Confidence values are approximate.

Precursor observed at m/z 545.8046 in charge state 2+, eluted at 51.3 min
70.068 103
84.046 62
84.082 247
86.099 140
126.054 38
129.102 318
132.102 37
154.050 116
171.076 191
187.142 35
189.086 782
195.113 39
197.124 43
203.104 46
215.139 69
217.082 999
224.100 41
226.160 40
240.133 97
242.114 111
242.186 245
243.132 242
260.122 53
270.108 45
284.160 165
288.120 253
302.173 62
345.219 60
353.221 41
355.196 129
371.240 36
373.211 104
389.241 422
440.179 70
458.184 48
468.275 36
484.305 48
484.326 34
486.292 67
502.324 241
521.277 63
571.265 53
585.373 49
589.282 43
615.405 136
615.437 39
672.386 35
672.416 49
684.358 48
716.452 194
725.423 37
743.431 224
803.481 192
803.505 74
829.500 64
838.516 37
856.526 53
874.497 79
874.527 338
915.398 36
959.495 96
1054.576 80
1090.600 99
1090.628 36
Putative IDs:
1. SEASTILKEL 0.99
Mods: none
Protein: Protein unc-13 homolog C (UNC13C, Q8NB66)
Taxon: Homo sapiens
Residues the ladder does not order: S1-E2, K8-E9
Peak labels: 132.10 [y1 +L]; 389.24 [y3 +KE]; 502.32 [y4 +L]; 615.41 [y5 +I]; 716.45 [y6 +T]; 803.48 [y7 +S]; 874.53 [y8 +A]; 217.08 [b2 +SE]; 288.12 [b3 +A]; 589.28 [b6 +STI]; 959.50 [b9 +LKE]; 243.13 [y2-H2O]; 484.31 [y4-H2O]; 856.53 [y8-H2O]; 270.11 [b3-H2O]; 458.18 [b5-H2O]; 571.27 [b6-H2O]; 684.36 [b7-H2O]; 189.09 [a2]; 260.12 [a3]; 1090.60 [parent]; 215.14 [internal TI]; 242.19 [internal LK]; 284.16 [internal STI-H2O]; 302.17 [internal STI]; 373.21 [internal ASTI]; 84.08 [K-NH3 immonium]; 86.10 [L/I immonium]

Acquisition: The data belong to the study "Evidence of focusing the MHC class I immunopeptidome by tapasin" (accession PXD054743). Organism(s): Homo sapiens. Recorded for this sample: strain: LCL 721.220; material: B-lymphoblast cell line; genotype: HLA-B*44:02 with tapasin; extract: MHC class I immunoaffinity purified peptides, acid eluted; fraction: 6. No digest: the peptides were measured without adding a protease. Mass spectrometer: TripleTOF 5600.